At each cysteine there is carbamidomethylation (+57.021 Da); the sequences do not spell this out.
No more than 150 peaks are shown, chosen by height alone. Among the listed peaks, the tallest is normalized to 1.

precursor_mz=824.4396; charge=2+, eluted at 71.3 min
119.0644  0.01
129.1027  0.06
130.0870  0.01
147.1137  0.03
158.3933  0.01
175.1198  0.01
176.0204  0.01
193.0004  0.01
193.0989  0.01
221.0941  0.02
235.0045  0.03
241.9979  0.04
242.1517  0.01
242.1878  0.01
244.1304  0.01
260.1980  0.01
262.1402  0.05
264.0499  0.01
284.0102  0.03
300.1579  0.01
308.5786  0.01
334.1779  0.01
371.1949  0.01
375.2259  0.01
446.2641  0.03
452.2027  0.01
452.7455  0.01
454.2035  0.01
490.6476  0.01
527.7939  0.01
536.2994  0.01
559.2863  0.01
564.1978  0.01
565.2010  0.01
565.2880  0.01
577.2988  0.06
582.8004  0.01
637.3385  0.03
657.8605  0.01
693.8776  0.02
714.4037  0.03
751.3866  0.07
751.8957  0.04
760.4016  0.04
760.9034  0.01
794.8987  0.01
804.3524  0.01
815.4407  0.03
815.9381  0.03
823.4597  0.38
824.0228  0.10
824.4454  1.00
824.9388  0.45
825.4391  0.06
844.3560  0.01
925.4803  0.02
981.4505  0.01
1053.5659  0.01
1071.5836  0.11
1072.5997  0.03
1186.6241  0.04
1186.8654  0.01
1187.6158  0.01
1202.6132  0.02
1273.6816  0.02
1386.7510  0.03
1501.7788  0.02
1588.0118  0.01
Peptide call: GYLKDPARTAEALDK
ID confidence: 99%
Modified residues: none; Formula: C72H118N20O24; Error: +1.1 ppm; Share of listed intensity explained: 57%; Bonds covered: 8 of 14; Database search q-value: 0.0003; Protein: Long-chain-fatty-acid--CoA ligase 1 (Acsl1, P41216); Position in protein: 519-533
Labelled peaks:
| m/z | ion |
|---|---|
| 129.1027 | y1-H2O |
| 130.0870 | y1-NH3 |
| 147.1137 | y1 |
| 193.0989 | a2 |
| 221.0941 | b2 |
| 242.1878 | int. LK |
| 244.1304 | y2-H2O |
| 262.1402 | y2 |
| 300.1579 | int. ALD |
| 334.1779 | b3 |
| 375.2259 | y3 |
| 446.2641 | y4 |
| 527.7939 | y10-NH3++ |
| 536.2994 | y10++ |
| 559.2863 | b5-H2O |
| 577.2988 | b5 |
| 637.3385 | b12++ |
| 657.8605 | y12++ |
| 693.8776 | b13++ |
| 714.4037 | y13++ |
| 751.3866 | b14++ |
| 815.4407 | precursor-H2O++ |
| 815.9381 | precursor-H2O++ 13C |
| 824.4454 | precursor++ |
| 1053.5659 | y10-H2O |
| 1071.5836 | y10 |
| 1186.6241 | y11 |
| 1202.6132 | b11 |
| 1273.6816 | b12 |
| 1386.7510 | b13 |
| 1501.7788 | b14 |

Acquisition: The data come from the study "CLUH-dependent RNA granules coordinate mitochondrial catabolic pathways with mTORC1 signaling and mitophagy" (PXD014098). Species sampled: Mus musculus. Sample details: material: primary hepatocytes; genotype: liver-specific Cluh knockout. Digested with trypsin. Tandem mass spectra were obtained on Q Exactive by means of HCD fragmentation.